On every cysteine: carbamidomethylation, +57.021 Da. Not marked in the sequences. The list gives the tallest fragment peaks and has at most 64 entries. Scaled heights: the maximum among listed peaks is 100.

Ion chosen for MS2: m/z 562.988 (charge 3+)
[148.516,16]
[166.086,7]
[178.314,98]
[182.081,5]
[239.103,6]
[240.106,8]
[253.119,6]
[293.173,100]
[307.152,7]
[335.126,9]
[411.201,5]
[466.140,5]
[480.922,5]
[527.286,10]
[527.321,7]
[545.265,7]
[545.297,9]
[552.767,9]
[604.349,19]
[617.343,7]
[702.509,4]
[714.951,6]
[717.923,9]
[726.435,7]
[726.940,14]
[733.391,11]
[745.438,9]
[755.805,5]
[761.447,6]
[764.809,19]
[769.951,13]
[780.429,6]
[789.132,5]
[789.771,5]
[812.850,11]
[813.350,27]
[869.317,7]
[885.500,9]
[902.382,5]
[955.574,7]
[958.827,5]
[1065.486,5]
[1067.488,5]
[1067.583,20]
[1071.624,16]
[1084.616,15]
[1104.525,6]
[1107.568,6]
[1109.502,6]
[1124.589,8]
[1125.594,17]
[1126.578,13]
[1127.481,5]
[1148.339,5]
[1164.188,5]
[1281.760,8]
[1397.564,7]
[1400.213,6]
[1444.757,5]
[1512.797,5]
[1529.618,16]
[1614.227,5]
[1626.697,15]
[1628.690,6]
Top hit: IILCSEIPKLPAVSF (very high)
Modifications: only the fixed ones
Formula: C79H131N17O21S
Matched intensity: 19%
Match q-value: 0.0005
Protein match: Napsin-A (NAPSA, O96009)
Observed mass: 1685.942 Da
Assignments:
- y1, 166.09
- y2, 253.12
- z6, 617.34
- z7, 745.44
- z9, 955.57
- z10, 1084.62
- z13, 1444.76
- b13^2, 717.92
- c5, 604.35
- c6, 733.39
- c9, 1071.62
- c11, 1281.76
- c13^2, 726.44
- c14^2, 769.95

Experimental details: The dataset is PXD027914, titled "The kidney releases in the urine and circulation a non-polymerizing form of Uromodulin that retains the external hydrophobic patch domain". Species of origin: Homo sapiens. Experimental condition: method: Orbitrap Fusion Lumos, chymotrypsin digest, EThcD. Digestion protease: chymotrypsin. The spectra were recorded with EThcD fragmentation.